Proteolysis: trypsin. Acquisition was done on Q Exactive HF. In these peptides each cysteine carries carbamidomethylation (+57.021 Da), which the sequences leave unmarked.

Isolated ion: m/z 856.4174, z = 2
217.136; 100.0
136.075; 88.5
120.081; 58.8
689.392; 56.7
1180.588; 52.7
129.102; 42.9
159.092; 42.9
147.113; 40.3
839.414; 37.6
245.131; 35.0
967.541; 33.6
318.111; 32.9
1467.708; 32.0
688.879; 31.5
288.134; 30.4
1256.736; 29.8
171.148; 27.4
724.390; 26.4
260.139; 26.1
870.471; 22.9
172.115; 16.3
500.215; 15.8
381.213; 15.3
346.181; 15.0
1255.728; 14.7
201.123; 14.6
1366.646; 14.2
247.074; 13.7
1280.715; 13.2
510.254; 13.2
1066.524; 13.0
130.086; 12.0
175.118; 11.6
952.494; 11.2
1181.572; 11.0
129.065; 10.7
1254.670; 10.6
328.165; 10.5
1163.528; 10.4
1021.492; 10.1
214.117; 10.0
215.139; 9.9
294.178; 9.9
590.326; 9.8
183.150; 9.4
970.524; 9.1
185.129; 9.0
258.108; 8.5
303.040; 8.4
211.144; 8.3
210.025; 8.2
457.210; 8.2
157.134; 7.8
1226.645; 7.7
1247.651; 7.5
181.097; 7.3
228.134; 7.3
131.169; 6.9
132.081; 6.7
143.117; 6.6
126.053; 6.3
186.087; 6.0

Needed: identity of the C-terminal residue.
Lysine (K)

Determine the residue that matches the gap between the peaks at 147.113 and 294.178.
The gap is 147.065, which matches phenylalanine (F), residue mass 147.068.

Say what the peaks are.
immonium F 120.081, y1-H2O 129.102, y1-NH3 130.086, y1 147.113, immonium W 159.092, int(IT) 215.139, a2 217.136, int(NL) 228.134, b2 245.131, int(TW-CO) 260.139, int(TW) 288.134, y2 294.178, b3-H2O 328.165, b3 346.181, y3 381.213, y4 510.254, y6 724.390, y7 839.414, y8 952.494, y9 1066.524, y10 1180.588, y11 1366.646, y12 1467.708

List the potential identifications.
1. MITWNNLDTLESFK, probability 90%

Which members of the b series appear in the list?
b2 and b3.